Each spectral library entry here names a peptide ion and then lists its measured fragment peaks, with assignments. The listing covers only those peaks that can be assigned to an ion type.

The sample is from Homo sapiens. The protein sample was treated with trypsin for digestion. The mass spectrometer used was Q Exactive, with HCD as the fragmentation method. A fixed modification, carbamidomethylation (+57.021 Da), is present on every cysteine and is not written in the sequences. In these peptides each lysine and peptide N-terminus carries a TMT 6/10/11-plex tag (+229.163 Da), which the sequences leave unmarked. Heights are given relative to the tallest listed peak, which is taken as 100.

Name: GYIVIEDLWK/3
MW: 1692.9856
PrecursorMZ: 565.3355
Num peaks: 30
159.092 24 immonium W
185.165 3 int. IV-CO
213.160 1 int. IV
215.140 4 int. IE-CO
227.067 5 int. ED-H2O
230.171 26 intact tag
243.134 6 int. IE
245.077 7 int. ED
259.197 1 a1
273.168 13 y2-NH3^2
287.192 12 b1
358.161 9 int. IED
359.250 2 y1-NH3
376.276 76 y1
422.261 14 a2
450.256 48 b2
535.345 20 a3
545.330 3 b3-H2O
562.357 88 y2
563.338 82 b3
634.414 12 a4
662.409 100 b4
675.440 14 y3
747.497 2 a5
775.493 16 b5
790.467 12 y4
901.504 2 y5-H2O
904.534 5 b6
919.512 5 y5
1019.562 35 b7
Estimated confidence: 99%

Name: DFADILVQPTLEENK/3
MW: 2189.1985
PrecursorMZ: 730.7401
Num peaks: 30
120.081 15 immonium F
171.113 5 int. PT-CO
181.097 9 int. PT-H2O
187.144 5 int. TL-CO
197.129 5 int. TL-H2O
199.108 6 int. PT
215.139 5 int. TL
228.134 3 int. VQ
230.170 53 intact tag
243.134 6 int. LE
325.188 3 int. VQP
345.197 6 b1
376.276 33 y1
490.319 18 y2
492.267 5 b2
530.298 3 y7^2
563.303 6 b3
619.362 21 y3
678.330 100 b4
748.406 21 y4
763.420 2 a5
791.414 60 b5
861.488 8 y5
904.498 47 b6
962.536 6 y6
1003.566 13 b7
1041.583 5 y7-H2O
1059.589 26 y7
1131.631 2 b8
1170.624 2 y8-NH3
Estimated confidence: 99%

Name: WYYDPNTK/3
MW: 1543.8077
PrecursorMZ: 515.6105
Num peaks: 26
136.076 57 immonium Y
184.108 2 int. PN-CO
212.103 12 int. PN
230.170 100 intact tag
279.098 2 int. YD
287.180 2 y3-H2O^2
313.150 2 int. PNT
335.708 6 y4-H2O^2
336.200 15 y4-NH3^2
344.713 6 y4^2
376.276 59 y1
388.254 15 a1
416.249 53 b1
459.312 8 y2-H2O
477.323 55 y2
551.318 20 a2
573.357 19 y3-H2O
574.339 40 y3-NH3
579.313 81 b2
591.367 45 y3
670.406 6 y4-H2O
671.394 13 y4-NH3
688.419 15 y4
714.379 10 a3
742.374 21 b3
857.403 63 b4
Estimated confidence: 99%

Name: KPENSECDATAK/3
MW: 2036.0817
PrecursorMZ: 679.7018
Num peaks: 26
133.043 2 immonium C(cam)
227.103 4 int. PE
230.170 100 intact tag
276.064 3 int. CD
294.218 11 b1^2
376.275 30 y1
407.265 15 b3^2
447.312 43 y2
464.285 16 b4^2
548.360 28 y3
559.435 4 a1
572.323 25 b6^2
587.427 45 b1
601.384 4 y4-H2O
619.398 45 y4
652.339 4 b7^2
673.695 16 prec-H2O^3
700.850 5 b8-H2O^2
701.343 4 b8-NH3^2
709.852 47 b8^2
734.423 16 y5
745.369 17 b9^2
795.893 11 b10^2
894.455 21 y6
1110.529 4 y8
1450.659 23 y11
Estimated confidence: 99%

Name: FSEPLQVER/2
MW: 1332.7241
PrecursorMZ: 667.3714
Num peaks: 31
120.081 6 immonium F
157.108 2 y1-H2O
158.092 7 y1-NH3
175.119 53 y1
230.170 100 intact tag
287.134 7 y2-NH3
304.161 2 y2
339.202 25 int. PLQ
349.244 15 a1
377.238 29 b1
386.203 3 y3-NH3
403.230 3 y3
436.274 3 a2
438.270 7 int. PLQV
446.259 2 b2-H2O
464.271 18 b2
565.319 14 a3
567.314 3 int. PLQVE
593.313 60 b3
644.371 2 y5
658.359 3 prec-H2O^2
690.365 12 b4
724.396 3 y6-NH3
741.425 54 y6
775.453 6 a5
803.448 25 b5
870.464 3 y7
903.514 8 a6
913.501 3 b6-H2O
931.509 25 b6
1030.568 10 b7
Estimated confidence: 99%

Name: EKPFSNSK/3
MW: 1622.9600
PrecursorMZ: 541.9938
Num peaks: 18
230.170 100 intact tag
331.218 13 a1
358.738 10 b2^2
359.213 13 b1
376.276 34 y1
463.308 10 y2
480.798 4 b4^2
524.315 2 b5^2
535.988 3 prec-H2O^3
577.350 7 y3
581.337 4 b6^2
633.385 5 y7^2
664.382 13 y4
688.471 2 a2
716.471 4 b2
811.452 5 y5
890.497 3 y6-H2O
908.503 28 y6
Estimated confidence: 99%